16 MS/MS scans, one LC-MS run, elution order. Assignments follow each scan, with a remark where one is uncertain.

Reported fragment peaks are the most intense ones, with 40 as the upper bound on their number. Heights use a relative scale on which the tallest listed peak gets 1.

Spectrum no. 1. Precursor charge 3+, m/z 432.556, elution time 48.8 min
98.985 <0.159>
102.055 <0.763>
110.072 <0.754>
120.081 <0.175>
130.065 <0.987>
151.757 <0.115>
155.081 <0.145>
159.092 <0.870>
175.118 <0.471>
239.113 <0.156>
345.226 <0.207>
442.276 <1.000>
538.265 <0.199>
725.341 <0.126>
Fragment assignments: imm. E (102.055), imm. H (110.072), internal PG (155.081), imm. W (159.092), y1 (175.118), b2 (239.113), y3 (345.226), y4 (442.276), b5 (538.265)
Putative IDs: {"HTALDWEPGLR selected as M+1": 0.50, "HTAIDWEPGLR selected as M+1": 0.50}
Mass alone cannot separate the I and L versions.

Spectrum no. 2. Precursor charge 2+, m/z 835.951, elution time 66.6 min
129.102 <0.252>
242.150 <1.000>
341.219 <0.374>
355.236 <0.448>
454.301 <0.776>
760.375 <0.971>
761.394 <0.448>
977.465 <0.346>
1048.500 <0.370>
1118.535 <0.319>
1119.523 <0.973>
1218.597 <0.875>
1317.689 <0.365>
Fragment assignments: b3 (242.150), internal VVAA (341.219), b4 (355.236), b5 (454.301), y7 (760.375), y11 (1118.535)
Putative IDs: {"GAILVVAATDGPMAQTR": 0.90}
Modifications: none; Calculated mass: 1669.8821 Da; Matched intensity: 52%; Backbone bonds with an ion: 5 of 16

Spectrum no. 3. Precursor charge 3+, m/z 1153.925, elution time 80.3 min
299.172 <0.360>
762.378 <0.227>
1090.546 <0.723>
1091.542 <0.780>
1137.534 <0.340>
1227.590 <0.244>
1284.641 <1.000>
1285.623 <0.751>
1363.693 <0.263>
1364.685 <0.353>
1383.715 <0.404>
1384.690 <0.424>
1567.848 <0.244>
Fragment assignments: b4 (299.172), y7 (762.378), y10 (1090.546), y10 iso1 (1091.542), b12 (1137.534), y11 (1227.590), y12 (1284.641), b14 (1363.693), b14 iso1 (1364.685), y13 (1383.715), y15 (1567.848)
Putative IDs: {"VAGALAAEHMADLIGGEGQVAIVGHSQINSTGVER selected as M+2": 0.85}
Modifications: none; Calculated mass: 3456.7420 Da; Matched intensity: 81%; Backbone bonds with an ion: 9 of 34

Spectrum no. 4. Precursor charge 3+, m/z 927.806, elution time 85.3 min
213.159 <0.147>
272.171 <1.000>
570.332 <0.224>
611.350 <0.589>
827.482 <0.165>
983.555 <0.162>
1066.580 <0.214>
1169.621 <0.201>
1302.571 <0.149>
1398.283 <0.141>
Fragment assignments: b2 (213.159), y2 (272.171), y5 (611.350), b10 (1066.580)
Putative IDs: {"LVLRAPTEADIDAITDAC[Carbamidomethyl]QDPEIPR selected as M+2": 0.55}

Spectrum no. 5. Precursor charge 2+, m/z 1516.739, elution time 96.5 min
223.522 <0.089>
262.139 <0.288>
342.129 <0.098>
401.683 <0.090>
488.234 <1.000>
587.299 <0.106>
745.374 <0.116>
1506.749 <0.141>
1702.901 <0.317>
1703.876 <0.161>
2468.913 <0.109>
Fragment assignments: y2 (262.139), internal DPE (342.129), y4 (488.234), y5 (587.299), y7 (745.374), prec-H2O(2+) (1506.749)
Putative IDs: {"AVVEADPEDFAANPVGSGPYSLVSAVPEDK selected as M+2": 0.60}

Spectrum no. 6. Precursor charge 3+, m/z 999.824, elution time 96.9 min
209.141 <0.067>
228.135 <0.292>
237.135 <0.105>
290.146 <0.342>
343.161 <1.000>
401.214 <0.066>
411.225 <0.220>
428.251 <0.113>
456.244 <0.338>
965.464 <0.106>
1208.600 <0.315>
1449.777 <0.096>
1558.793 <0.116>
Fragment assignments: b2 (228.135), y2 (290.146), b3 (343.161), a4 (428.251), b4 (456.244), y8 (965.464), y11 (1208.600), y13 (1449.777)
Putative IDs: {"INDLIGADVFGSDDDKIGSVGQVYLDDR selected as M+1": 0.90}
Modifications: none; Calculated mass: 2995.4411 Da; Matched intensity: 82%; Backbone bonds with an ion: 7 of 27

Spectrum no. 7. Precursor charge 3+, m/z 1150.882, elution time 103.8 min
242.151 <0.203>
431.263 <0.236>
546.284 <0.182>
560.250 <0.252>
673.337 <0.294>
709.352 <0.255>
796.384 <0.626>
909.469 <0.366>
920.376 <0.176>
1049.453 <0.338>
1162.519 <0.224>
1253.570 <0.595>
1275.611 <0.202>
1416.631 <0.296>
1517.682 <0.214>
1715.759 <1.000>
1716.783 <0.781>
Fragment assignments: internal LQ (242.151), y4 (431.263), y5 (546.284), b5 (560.250), b6 (673.337), y6 (709.352), y7 (796.384), y8 (909.469), b9 (1049.453), b10 (1162.519), y11 (1253.570), b11 (1275.611), y12 (1416.631), y13 (1517.682)
Putative IDs: {"INMSNLC[Carbamidomethyl]SEILQVNTP[Oxidation]TTYNDDLSYDNIGK selected as M+2": 0.85}
Modifications: carbamidomethylation on C7 and oxidation on P16; Calculated mass: 3447.5810 Da; Matched intensity: 69%; Backbone bonds with an ion: 13 of 29

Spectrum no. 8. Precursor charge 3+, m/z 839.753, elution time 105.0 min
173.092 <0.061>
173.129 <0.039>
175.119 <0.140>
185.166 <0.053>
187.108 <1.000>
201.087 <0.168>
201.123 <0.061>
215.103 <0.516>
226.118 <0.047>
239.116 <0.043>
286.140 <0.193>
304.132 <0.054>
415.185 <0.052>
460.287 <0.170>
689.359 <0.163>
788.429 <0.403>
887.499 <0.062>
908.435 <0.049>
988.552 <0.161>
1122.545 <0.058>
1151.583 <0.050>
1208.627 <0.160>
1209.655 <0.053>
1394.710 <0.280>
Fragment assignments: internal TA (173.092), internal TV-CO (173.129), y1 (175.119), a2 (187.108), internal AE (201.087), internal TV (201.123), b2 (215.103), internal TH (239.116), b3 (286.140), b4 (415.185), y4 (460.287), y6 (689.359), y7 (788.429), y8 (887.499), y9 (988.552), b11 (1122.545), y11 (1208.627), y12 (1394.710)
Putative IDs: {"DVAEADALTHVWGYTVVNDITAR selected as M+1": 0.99}
Modifications: none; Calculated mass: 2515.2343 Da; Matched intensity: 92%; Backbone bonds with an ion: 11 of 22

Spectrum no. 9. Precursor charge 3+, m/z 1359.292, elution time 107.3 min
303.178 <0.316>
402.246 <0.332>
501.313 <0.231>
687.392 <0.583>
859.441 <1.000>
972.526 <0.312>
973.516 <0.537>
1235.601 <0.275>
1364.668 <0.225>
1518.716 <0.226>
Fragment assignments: y2 (303.178), y3 (402.246), y4 (501.313), y5 (687.392), y7 (859.441), y8 (972.526), b10 (1235.601)
Putative IDs: {"C[Carbamidomethyl]LSVDRIEYVENWYQEQTDQTEDAEIGDWVVQR selected as M+2": 0.80}

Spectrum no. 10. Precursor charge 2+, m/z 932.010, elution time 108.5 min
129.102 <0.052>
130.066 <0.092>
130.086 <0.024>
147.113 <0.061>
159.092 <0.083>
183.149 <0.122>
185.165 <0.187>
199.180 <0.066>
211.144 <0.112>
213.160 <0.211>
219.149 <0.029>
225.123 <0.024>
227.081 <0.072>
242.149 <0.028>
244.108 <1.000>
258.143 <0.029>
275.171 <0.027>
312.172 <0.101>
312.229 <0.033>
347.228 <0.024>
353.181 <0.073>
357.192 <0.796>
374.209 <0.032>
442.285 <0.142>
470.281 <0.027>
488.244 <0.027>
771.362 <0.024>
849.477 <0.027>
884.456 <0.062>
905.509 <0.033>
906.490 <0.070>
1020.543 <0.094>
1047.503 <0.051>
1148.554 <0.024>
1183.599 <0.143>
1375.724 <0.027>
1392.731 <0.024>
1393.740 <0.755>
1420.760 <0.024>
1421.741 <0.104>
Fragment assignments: y1-H2O (129.102), y1-NH3 (130.086), y1 (147.113), imm. W (159.092), internal IP-CO (183.149), internal IP (211.144), b2 (244.108), y3 (347.228), b3 (357.192), internal PLY (374.209), a4 (442.285), b4 (470.281), y7 (849.477), y8 (906.490), y9 (1020.543), y10 (1183.599), y12-H2O (1375.724), y12 (1393.740)
Putative IDs: {"WGLIPLYNGPQ[Deamidated]IYTVK": 0.75, "WGLIPLYN[Deamidated]GPQIYTVK": 0.15}
Positional isomers that this scan does not fully resolve.

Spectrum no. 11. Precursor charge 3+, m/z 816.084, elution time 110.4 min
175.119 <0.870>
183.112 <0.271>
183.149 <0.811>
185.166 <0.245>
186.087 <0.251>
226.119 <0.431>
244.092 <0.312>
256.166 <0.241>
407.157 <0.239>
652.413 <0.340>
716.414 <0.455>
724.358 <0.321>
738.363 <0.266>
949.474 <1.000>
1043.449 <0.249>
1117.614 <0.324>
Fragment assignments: y1 (175.119), internal QD (244.092), internal YQD (407.157), y6-CH4SO (652.413), y6 (716.414), b7 (738.363), b18(2+) (949.474), y10 (1117.614)
Putative IDs: {"GHDIAMIYQDALSSLNPAM[Oxidation]LIR selected as M+1": 0.60}

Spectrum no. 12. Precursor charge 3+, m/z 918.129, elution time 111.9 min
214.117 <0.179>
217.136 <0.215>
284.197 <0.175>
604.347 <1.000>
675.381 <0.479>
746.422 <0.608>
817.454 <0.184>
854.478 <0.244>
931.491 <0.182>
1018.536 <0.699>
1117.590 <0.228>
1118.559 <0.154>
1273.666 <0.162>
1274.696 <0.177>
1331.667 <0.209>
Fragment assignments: internal NV (214.117), a2 (217.136), y6 (604.347), y7 (675.381), y8 (746.422), y9 (817.454), y10 (931.491), y11 (1018.536), y12 (1117.590), y14 (1273.666)
Putative IDs: {"MIDGLETGMM[Oxidation]GLNVGVVSNAAAPFGGVK selected as M+1": 0.30, "MIDGLETGM[Oxidation]MGLNVGVVSNAAAPFGGVK selected as M+1": 0.30, "M[Oxidation]IDGLETGMMGLNVGVVSNAAAPFGGVK selected as M+1": 0.30}
Positional isomers that this scan does not fully resolve.

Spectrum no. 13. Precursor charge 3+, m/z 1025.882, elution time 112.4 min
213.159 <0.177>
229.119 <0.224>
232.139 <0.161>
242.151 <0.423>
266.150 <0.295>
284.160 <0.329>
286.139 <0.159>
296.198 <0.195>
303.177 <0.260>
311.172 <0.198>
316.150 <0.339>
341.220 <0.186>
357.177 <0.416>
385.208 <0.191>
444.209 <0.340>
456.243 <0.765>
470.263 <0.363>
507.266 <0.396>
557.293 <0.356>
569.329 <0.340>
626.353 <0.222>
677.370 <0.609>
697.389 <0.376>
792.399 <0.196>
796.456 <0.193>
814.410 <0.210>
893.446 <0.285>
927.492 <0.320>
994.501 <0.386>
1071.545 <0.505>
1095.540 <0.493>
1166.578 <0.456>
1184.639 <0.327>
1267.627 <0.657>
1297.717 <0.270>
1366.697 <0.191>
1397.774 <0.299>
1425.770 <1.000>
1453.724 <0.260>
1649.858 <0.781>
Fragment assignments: y2 (232.139), internal LGA (242.151), internal PVS-H2O (266.150), internal PVS (284.160), internal DGL (286.139), y3 (303.177), internal GILG (341.220), y5 (507.266), y7 (677.370), y8 (792.399), b7 (814.410), y9 (893.446), b8 (927.492), y10 (994.501), b10 (1071.545), y11 (1095.540), y12 (1166.578), b11 (1184.639), y13 (1267.627), b12 (1297.717), y14 (1366.697), a14 (1397.774), b14 (1425.770), y15 (1453.724), y17 (1649.858)
Putative IDs: {"RSEAQELLSGILGAPVSVTATTTDGLGFAGR selected as M+1": 0.99}
Modifications: none; Calculated mass: 3073.6044 Da; Matched intensity: 67%; Backbone bonds with an ion: 18 of 30

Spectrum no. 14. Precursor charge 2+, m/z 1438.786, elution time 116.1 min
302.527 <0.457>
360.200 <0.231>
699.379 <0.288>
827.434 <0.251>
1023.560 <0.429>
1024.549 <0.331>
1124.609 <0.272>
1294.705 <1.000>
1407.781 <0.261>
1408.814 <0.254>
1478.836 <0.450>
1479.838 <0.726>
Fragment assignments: y4 (360.200), y7 (699.379), y9 (827.434), y11 (1023.560), y12 (1124.609), y14 (1294.705), y15 (1407.781), y16 (1478.836), y16 iso1 (1479.838)
Putative IDs: {"IVVLDSPQM[Oxidation]DALVALGITPVGAPEIGAGR selected as M+1": 0.90}
Modifications: oxidation on M9; Calculated mass: 2874.5525 Da; Matched intensity: 79%; Backbone bonds with an ion: 8 of 28

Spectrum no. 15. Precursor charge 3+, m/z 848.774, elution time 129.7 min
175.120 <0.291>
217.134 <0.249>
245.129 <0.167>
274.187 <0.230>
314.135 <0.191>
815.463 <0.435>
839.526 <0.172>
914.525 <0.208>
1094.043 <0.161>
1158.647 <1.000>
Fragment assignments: y1 (175.120), internal PF-CO (217.134), internal PF (245.129), y2 (274.187), internal PSE (314.135), y7 (815.463), y8 (914.525), y10 (1158.647)
Putative IDs: {"AM[Oxidation]LAEAAGLDPSELPFVGELIEVR selected as M+1": 0.60}

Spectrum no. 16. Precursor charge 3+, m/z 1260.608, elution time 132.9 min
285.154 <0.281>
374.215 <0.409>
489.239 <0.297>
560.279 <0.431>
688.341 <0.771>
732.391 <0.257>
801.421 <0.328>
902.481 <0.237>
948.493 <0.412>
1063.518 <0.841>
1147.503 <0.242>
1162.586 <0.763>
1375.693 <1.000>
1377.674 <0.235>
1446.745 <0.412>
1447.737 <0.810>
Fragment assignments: b3 (285.154), y3 (374.215), y4 (489.239), y5 (560.279), y6 (688.341), y7 (801.421), y8 (948.493), y9 (1063.518), y10 (1162.586), y13 (1375.693), y14 (1446.745), y14 iso1 (1447.737)
Putative IDs: {"GQVEGYLDDAVTGLDIVAGSDGQAAGGVVDFLQADAQR selected as M+2": 0.50, "GQVEGYLDDAVTGLDIVAGSDGQ[Deamidated]AAGGVVDFLQADAQR selected as M+1": 0.35}
Deamidation and a 13C precursor both add about 1 Da.

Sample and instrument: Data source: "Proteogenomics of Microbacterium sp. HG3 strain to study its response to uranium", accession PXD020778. Taxonomy: Microbacterium sp. Protein cleavage by trypsin. The peptides were measured on Q Exactive HF.